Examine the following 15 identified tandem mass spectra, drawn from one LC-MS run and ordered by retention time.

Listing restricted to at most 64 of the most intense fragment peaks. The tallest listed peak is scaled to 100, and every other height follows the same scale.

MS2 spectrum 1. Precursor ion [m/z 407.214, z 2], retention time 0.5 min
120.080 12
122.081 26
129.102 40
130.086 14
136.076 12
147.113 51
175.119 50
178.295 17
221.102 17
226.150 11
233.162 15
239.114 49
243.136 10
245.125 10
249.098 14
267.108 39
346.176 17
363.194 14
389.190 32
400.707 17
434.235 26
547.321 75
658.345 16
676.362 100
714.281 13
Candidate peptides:
1. HELATSR | confident
Chemical formula: C33H56N12O12
Theoretical neutral mass: 812.4141 Da
Share of listed intensity explained: 56%
Observed mass: 812.413 Da
Order not fixed by the main ion series: T5-S6
What each peak is: 175.119 is y1, 239.114 is a2, 245.125 is y2-NH3, 249.098 is b2-H2O, 267.108 is b2, 363.194 is y3, 434.235 is y4, 547.321 is y5, 658.345 is y6-H2O, 676.362 is y6

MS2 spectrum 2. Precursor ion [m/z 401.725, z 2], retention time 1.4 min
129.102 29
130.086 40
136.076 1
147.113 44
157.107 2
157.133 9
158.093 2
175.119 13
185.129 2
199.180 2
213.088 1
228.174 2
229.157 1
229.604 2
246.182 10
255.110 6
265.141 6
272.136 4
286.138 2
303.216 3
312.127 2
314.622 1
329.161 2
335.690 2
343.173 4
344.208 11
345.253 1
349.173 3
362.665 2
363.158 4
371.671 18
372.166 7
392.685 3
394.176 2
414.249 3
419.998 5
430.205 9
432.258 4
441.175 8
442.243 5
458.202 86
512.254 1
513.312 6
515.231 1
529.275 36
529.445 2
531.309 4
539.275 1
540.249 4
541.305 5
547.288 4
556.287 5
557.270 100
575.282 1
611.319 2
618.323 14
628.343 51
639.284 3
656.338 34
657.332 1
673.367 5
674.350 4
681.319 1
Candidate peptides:
1. DRGEVVK | confident
Chemical formula: C33H59N11O12
Theoretical neutral mass: 801.4345 Da
Share of listed intensity explained: 76%
Observed mass: 801.435 Da
Order not fixed by the main ion series: none
What each peak is: 129.102 is y1-H2O, 130.086 is y1-NH3, 147.113 is y1, 229.157 is y2-NH3, 229.604 is b4^2, 246.182 is y2, 255.110 is b2-NH3, 272.136 is b2, 286.138 is int. GEV, 312.127 is b3-NH3, 329.161 is b3, 343.173 is int. RGE, 344.208 is y6^2, 345.253 is y3, 430.205 is a4, 441.175 is b4-NH3, 442.243 is int. RGEV, 458.202 is b4, 529.275 is a5, 531.309 is y5, 540.249 is b5-NH3, 557.270 is b5, 628.343 is a6, 656.338 is b6

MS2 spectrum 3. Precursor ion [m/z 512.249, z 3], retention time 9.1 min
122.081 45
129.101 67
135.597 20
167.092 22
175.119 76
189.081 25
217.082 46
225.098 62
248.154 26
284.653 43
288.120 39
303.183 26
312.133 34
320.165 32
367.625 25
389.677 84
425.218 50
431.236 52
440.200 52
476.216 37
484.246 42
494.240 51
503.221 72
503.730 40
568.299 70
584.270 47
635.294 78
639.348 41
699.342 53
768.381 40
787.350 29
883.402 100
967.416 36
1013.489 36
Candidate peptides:
1. HKSEAVDEAHQQR | confident
Chemical formula: C62H99N23O23
Theoretical neutral mass: 1533.7284 Da
Share of listed intensity explained: 46%
Observed mass: 1533.725 Da
Order not fixed by the main ion series: S3-V6
What each peak is: 175.119 is y1, 217.082 is int. SE, 248.154 is b2-H2O, 284.653 is y4^2, 288.120 is int. SEA, 303.183 is y2, 320.165 is y5^2, 431.236 is y3, 440.200 is b8-NH3^2, 568.299 is y4, 635.294 is y11^2, 699.342 is y12^2, 768.381 is y6, 883.402 is y7

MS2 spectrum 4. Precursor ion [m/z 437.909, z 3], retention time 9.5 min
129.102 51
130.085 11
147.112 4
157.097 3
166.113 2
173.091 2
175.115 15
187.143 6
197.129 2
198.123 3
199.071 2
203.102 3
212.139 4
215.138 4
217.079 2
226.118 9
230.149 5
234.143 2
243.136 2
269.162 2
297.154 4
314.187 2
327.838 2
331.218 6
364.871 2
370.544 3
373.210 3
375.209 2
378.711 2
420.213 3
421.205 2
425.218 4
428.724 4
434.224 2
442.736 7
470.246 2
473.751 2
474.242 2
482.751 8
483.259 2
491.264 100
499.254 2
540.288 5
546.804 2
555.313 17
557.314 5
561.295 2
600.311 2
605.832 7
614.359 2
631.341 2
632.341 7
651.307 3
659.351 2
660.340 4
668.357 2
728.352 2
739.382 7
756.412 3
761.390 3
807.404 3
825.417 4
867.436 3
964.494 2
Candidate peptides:
1. TTKPQAQPERR | confident
Chemical formula: C54H94N20O18
Theoretical neutral mass: 1310.7055 Da
Share of listed intensity explained: 56%
Observed mass: 1310.705 Da
Order not fixed by the main ion series: A6-Q7, P8-E9
What each peak is: 157.097 is b3-H2O^2, 166.113 is y2^2, 198.123 is int. PQ-CO, 203.102 is b2, 212.139 is int. TK-H2O, 226.118 is int. PQ, 230.149 is int. TK, 297.154 is int. PQA, 331.218 is y2, 370.544 is y9^3, 378.711 is y6^2, 434.224 is y7-NH3^2, 442.736 is y7^2, 482.751 is y8-NH3^2, 491.264 is y8^2, 540.288 is y4-NH3, 546.804 is y9-NH3^2, 555.313 is y9^2, 557.314 is y4, 605.832 is y10^2, 651.307 is int. PQAQPE, 668.357 is y5-NH3, 739.382 is y6-NH3, 756.412 is y6, 867.436 is y7-NH3, 964.494 is y8-NH3

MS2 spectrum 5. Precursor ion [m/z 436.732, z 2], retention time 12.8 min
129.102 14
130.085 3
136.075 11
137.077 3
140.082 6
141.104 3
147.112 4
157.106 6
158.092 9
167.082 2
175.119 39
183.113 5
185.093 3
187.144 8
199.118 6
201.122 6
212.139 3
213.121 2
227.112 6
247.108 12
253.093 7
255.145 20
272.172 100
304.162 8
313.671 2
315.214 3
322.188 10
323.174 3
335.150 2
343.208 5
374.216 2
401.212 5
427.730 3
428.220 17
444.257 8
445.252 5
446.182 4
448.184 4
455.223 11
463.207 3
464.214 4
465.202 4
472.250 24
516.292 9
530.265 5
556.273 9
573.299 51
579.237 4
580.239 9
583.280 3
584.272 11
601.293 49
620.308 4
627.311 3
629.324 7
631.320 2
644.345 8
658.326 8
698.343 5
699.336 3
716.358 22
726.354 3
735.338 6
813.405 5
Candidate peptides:
1. RSVEEPR | confident
Chemical formula: C35H61N13O13
Theoretical neutral mass: 871.4512 Da
Share of listed intensity explained: 64%
Observed mass: 871.449 Da
Order not fixed by the main ion series: none
What each peak is: 158.092 is y1-NH3, 175.119 is y1, 227.112 is b2-NH3, 255.145 is y2-NH3, 272.172 is y2, 315.214 is a3, 343.208 is b3, 401.212 is y3, 427.730 is precursor-H2O^2, 428.220 is precursor-NH3^2, 444.257 is a4, 455.223 is b4-NH3, 472.250 is b4, 573.299 is a5, 583.280 is b5-H2O, 584.272 is b5-NH3, 601.293 is b5, 629.324 is y5, 698.343 is b6, 699.336 is y6-NH3, 716.358 is y6

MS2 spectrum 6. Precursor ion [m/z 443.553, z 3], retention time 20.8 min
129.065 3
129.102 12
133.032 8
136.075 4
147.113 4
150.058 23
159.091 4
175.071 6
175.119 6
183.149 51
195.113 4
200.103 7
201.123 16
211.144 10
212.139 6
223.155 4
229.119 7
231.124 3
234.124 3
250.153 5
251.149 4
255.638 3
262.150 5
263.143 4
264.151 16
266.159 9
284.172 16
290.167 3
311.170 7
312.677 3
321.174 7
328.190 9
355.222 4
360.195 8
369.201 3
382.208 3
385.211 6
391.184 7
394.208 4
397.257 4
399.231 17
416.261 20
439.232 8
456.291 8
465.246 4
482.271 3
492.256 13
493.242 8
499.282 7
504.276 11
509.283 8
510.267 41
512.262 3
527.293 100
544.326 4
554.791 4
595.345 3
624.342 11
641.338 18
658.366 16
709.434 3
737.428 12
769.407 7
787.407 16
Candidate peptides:
1. DSELDKHLESR | probable
Chemical formula: C54H89N17O22
Theoretical neutral mass: 1327.6368 Da
Share of listed intensity explained: 10%
Observed mass: 1327.637 Da
Order not fixed by the main ion series: D1-E3, L4-K6, L8-E9
What each peak is: 175.071 is a2, 175.119 is y1, 262.150 is y2, 321.174 is y5^2, 499.282 is y8^2, 504.276 is y4, 554.791 is y9-H2O^2, 641.338 is y5
Probably mixed in: KAQAQPIM [z=2] - 150.058 is y1, 263.143 is y2, 360.195 is y3, 527.293 is b5, 624.342 is b6, 737.428 is b7

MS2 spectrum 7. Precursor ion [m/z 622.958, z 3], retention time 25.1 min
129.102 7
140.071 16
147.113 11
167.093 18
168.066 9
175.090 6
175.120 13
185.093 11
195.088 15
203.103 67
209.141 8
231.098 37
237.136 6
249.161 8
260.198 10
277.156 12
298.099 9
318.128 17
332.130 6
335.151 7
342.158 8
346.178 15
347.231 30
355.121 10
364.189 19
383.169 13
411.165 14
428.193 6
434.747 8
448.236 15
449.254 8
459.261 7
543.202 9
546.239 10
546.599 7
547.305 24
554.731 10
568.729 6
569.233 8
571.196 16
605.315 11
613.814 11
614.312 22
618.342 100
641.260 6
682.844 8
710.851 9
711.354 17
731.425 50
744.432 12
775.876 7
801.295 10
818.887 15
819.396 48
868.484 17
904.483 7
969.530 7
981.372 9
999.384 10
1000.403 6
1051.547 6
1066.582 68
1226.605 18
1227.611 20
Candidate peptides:
1. TESEGHC[Carbamidomethyl]PTHIAVLC[Carbamidomethyl]R | confident
Chemical formula: C76H123N25O26S2
Theoretical neutral mass: 1865.8513 Da
Share of listed intensity explained: 61%
Observed mass: 1865.852 Da
Order not fixed by the main ion series: T1-E2, G5-H6
What each peak is: 167.093 is int. GH-CO, 175.120 is y1, 195.088 is int. GH, 203.103 is a2, 231.098 is b2, 298.099 is int. HC[Carbamidomethyl], 318.128 is b3, 335.151 is y2, 355.121 is int. GHC[Carbamidomethyl], 411.165 is int. SEGH, 434.747 is y7^2, 448.236 is y3, 449.254 is int. PTHI, 547.305 is y4, 568.729 is b10^2, 569.233 is b10^2+i, 613.814 is y10^2, 618.342 is y5, 641.260 is b6, 710.851 is y12^2, 731.425 is y6, 801.295 is b7, 818.887 is y14^2, 868.484 is y7, 969.530 is y8, 981.372 is b9-H2O, 999.384 is b9, 1066.582 is y9, 1226.605 is y10, 1227.611 is y10+i

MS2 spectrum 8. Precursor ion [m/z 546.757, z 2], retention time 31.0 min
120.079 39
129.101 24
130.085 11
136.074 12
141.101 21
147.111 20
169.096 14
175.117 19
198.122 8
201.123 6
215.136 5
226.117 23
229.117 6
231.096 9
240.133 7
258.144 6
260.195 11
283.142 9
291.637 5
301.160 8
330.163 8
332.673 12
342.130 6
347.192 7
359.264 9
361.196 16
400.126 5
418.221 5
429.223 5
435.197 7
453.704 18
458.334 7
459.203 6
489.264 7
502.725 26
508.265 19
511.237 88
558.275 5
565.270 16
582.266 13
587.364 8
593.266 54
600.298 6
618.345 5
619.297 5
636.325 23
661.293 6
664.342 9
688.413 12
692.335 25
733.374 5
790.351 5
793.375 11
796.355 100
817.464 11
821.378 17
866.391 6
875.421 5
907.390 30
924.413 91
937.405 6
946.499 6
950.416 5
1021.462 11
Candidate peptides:
1. APQC[Carbamidomethyl]QFWR | confident
Chemical formula: C49H69N15O12S
Theoretical neutral mass: 1091.4971 Da
Share of listed intensity explained: 53%
Observed mass: 1091.499 Da
Order not fixed by the main ion series: none
What each peak is: 120.079 is F immonium, 141.101 is a2, 169.096 is b2, 175.117 is y1, 198.122 is int. PQ-CO, 226.117 is int. PQ, 361.196 is y2, 502.725 is y7-NH3^2, 508.265 is y3, 511.237 is y7^2, 619.297 is y4-NH3, 636.325 is y4, 796.355 is y5, 907.390 is y6-NH3, 924.413 is y6, 1021.462 is y7

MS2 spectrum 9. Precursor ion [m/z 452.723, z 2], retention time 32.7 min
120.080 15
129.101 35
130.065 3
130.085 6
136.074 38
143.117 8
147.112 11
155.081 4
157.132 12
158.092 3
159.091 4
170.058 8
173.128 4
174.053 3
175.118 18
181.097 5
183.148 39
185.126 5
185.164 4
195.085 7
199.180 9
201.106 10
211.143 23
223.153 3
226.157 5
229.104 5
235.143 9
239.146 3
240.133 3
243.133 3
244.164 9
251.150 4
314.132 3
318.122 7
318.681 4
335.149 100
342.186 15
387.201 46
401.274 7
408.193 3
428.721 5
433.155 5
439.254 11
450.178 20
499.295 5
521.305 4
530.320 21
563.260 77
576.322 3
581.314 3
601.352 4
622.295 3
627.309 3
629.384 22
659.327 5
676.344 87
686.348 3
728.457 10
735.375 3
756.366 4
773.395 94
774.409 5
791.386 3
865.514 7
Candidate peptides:
1. MPLLDC[Carbamidomethyl]R | confident
Chemical formula: C37H65N11O11S2
Theoretical neutral mass: 903.4306 Da
Share of listed intensity explained: 61%
Observed mass: 903.431 Da
Order not fixed by the main ion series: none
What each peak is: 158.092 is y1-NH3, 175.118 is y1, 183.148 is int. PL-CO, 201.106 is a2, 211.143 is int. PL, 318.122 is y2-NH3, 335.149 is y2, 342.186 is b3, 387.201 is y6^2, 433.155 is y3-NH3, 439.254 is int. PLLD, 450.178 is y3, 563.260 is y4, 676.344 is y5, 756.366 is y6-NH3, 773.395 is y6

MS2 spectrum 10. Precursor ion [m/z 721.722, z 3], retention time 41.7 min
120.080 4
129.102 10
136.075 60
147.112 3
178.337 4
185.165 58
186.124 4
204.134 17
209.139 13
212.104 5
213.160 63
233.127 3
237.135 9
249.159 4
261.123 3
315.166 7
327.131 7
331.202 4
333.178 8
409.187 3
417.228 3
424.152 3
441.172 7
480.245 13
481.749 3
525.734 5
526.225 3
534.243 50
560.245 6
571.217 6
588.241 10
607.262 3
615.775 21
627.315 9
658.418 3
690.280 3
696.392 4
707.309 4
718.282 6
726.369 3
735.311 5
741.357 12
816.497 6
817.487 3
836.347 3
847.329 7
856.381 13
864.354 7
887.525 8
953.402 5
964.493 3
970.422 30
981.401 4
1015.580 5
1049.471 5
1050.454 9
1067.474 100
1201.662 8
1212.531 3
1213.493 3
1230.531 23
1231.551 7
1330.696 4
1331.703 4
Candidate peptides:
1. HVIAQFHEWQAGTGLILSR | probable
Chemical formula: C99H151N29O26
Theoretical neutral mass: 2162.1385 Da
Share of listed intensity explained: 10%
Observed mass: 2162.144 Da
Order not fixed by the main ion series: H1-V2, I3-F6, G12-T13, G14-R19
What each peak is: 120.080 is F immonium, 209.139 is a2, 237.135 is b2, 417.228 is b7^2, 481.749 is b8^2, 658.418 is y6, 696.392 is b6, 816.497 is y8, 887.525 is y9, 1015.580 is y10, 1201.662 is y11, 1330.696 is y12, 1331.703 is y12+i
Probably mixed in: VLYPNDNFFEGK [z=2] - 147.112 is y1, 204.134 is y2, 213.160 is b2, 333.178 is y3, 480.245 is y4, 627.315 is y5, 741.357 is y6, 856.381 is y7, 970.422 is y8, 1067.474 is y9

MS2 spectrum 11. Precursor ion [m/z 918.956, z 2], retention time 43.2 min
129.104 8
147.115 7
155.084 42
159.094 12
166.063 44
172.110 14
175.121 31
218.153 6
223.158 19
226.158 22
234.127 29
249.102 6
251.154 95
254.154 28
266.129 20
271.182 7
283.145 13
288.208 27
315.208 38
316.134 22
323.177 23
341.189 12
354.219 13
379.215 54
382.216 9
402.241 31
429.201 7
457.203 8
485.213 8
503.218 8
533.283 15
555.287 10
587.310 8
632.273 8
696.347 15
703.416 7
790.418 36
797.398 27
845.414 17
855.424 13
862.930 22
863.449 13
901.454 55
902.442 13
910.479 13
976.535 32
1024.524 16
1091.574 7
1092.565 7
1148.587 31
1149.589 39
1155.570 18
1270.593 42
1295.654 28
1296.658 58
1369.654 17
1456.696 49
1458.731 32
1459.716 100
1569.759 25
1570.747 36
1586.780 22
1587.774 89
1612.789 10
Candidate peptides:
1. IHQYFGDLC[Carbamidomethyl]SQLLSR | confident
Chemical formula: C81H125N23O24S
Theoretical neutral mass: 1835.8989 Da
Share of listed intensity explained: 27%
Observed mass: 1835.897 Da
Order not fixed by the main ion series: I1-H2, S10-S14
What each peak is: 175.121 is y1, 223.158 is a2, 251.154 is b2, 379.215 is b3, 703.416 is y6, 863.449 is y7, 976.535 is y8, 1091.574 is y9, 1148.587 is y10, 1149.589 is y10+i, 1295.654 is y11, 1458.731 is y12, 1569.759 is y13-NH3, 1586.780 is y13
Probably mixed in: GAPGVSVDMNITYMSPAK [z=2] - 147.115 is y1, 218.153 is y2, 283.145 is b4, 315.208 is y3, 382.216 is b5, 402.241 is y4, 533.283 is y5, 696.347 is y6, 797.398 is y7, 910.479 is y8, 1024.524 is y9, 1155.570 is y10, 1270.593 is y11, 1456.696 is y13, 1612.789 is y15

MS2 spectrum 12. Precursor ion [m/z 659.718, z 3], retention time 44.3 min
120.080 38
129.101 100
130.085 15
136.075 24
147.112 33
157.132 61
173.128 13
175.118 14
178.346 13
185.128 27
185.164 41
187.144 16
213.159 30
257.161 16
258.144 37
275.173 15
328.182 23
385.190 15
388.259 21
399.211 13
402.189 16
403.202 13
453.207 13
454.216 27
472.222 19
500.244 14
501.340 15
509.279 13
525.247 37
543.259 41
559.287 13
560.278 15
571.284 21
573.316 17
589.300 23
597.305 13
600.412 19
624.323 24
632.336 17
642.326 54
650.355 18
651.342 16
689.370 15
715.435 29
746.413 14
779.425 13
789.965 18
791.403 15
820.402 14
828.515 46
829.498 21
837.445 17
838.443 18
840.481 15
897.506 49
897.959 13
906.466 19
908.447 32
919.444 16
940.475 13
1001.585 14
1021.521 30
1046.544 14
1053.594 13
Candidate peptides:
1. ALNTHIEELKLDVLLQK | confident
Chemical formula: C89H153N23O27
Theoretical neutral mass: 1976.1306 Da
Share of listed intensity explained: 36%
Observed mass: 1976.132 Da
Order not fixed by the main ion series: A1-L2, N3-I6
What each peak is: 129.101 is y1-H2O, 130.085 is y1-NH3, 147.112 is y1, 157.132 is a2, 185.128 is b2, 257.161 is y2-H2O, 258.144 is y2-NH3, 275.173 is y2, 388.259 is y3, 501.340 is y4, 600.412 is y5, 650.355 is b6, 689.370 is b12^2, 715.435 is y6, 828.515 is y7, 908.447 is b8, 1021.521 is b9

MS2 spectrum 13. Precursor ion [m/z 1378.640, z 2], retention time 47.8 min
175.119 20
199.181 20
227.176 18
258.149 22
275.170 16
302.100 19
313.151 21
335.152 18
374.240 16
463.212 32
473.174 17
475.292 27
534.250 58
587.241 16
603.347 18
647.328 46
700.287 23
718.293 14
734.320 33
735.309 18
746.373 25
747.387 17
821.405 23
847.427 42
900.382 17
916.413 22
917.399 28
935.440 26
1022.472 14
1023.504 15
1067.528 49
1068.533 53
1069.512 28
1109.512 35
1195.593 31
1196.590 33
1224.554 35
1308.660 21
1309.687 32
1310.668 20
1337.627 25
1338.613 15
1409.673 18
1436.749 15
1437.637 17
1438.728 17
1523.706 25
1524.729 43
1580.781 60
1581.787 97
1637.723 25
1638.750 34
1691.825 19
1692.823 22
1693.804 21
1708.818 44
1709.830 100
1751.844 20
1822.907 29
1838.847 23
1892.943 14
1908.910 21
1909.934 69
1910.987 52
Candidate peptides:
1. LLEDGEDFSLNDALDSSNSMQTVQK | probable
Chemical formula: C114H182N30O47S
Theoretical neutral mass: 2755.2494 Da
Share of listed intensity explained: 16%
Observed mass: 2755.265 Da
Order not fixed by the main ion series: E3-L10, D12-A13, S16-N18, S19-M20, Q24-K25
What each peak is: 199.181 is a2, 227.176 is b2, 258.149 is y2-NH3, 275.170 is y2, 374.240 is y3, 475.292 is y4, 603.347 is y5, 821.405 is y7, 1109.512 is y10, 1224.554 is y11, 1337.627 is y12, 1523.706 is y14, 1637.723 is y15

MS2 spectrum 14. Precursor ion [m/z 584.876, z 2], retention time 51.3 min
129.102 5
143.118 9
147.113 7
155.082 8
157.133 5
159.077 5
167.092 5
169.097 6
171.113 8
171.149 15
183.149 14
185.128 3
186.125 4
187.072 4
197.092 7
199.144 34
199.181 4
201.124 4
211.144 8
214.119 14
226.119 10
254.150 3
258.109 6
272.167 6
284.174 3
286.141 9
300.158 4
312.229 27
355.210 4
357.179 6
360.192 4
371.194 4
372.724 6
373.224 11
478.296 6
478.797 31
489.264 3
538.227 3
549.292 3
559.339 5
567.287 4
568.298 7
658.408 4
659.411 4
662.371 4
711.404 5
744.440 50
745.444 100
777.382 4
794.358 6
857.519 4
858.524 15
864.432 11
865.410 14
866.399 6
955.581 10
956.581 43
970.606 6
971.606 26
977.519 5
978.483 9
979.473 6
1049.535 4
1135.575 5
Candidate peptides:
1. VVLIPYVLPR | probable
Chemical formula: C58H97N13O12
Theoretical neutral mass: 1167.7380 Da
Share of listed intensity explained: 22%
Observed mass: 1167.737 Da
Order not fixed by the main ion series: P5-R10
What each peak is: 171.149 is a2, 199.144 is b2, 312.229 is b3, 360.192 is int. PYV, 372.724 is y6^2, 744.440 is y6, 857.519 is y7, 970.606 is y8
Probably mixed in: VNPLSVLEAVK [z=2] - 147.113 is y1, 214.119 is b2, 658.408 is y6, 745.444 is y7, 858.524 is y8, 955.581 is y9

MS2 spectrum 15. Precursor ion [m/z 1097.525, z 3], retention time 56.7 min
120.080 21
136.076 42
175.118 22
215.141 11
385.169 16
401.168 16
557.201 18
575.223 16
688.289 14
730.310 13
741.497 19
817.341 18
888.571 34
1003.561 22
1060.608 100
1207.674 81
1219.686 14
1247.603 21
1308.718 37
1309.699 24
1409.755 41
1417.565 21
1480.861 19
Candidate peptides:
1. ELC[Carbamidomethyl]DGLELENEDVYMATTFGDFIQLLVR | probable
Chemical formula: C145H224N34O49S2
Theoretical neutral mass: 3289.5523 Da
Share of listed intensity explained: 77%
Observed mass: 3289.553 Da
Order not fixed by the main ion series: E1-G5, L8-D12, V13-A16, G20-D21, I23-V27
What each peak is: 120.080 is F immonium, 136.076 is Y immonium, 175.118 is y1, 215.141 is a2, 557.201 is b5-H2O, 575.223 is b5, 688.289 is b6, 741.497 is y6, 817.341 is b7, 888.571 is y7, 1060.608 is y9, 1207.674 is y10, 1308.718 is y11, 1409.755 is y12, 1417.565 is b12

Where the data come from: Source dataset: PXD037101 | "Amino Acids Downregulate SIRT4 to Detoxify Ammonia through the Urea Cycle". Sampled organism(s): Mus musculus. Sample conditions: material: liver; extract: carbamyl-lysine peptide immunoenrichment. Enzyme: trypsin. Acquisition details: instrument Orbitrap Fusion Lumos, fragmentation HCD.